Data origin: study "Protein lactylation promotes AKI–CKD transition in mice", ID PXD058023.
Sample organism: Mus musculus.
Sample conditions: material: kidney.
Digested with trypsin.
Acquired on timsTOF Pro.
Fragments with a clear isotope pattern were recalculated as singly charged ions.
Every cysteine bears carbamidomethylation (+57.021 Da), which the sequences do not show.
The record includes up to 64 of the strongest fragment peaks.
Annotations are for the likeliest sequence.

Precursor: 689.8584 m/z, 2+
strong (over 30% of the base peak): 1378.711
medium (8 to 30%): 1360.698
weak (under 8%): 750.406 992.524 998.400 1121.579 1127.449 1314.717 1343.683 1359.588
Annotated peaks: 750.406 y5, 992.524 y7, 1121.579 y8, 1378.711 precursor
Likeliest peptide: EKEELM[Oxidation]EK[hydroxyisobutyryl]LK
Probability correct: 35%
Alternative assignments: something unlisted (65%)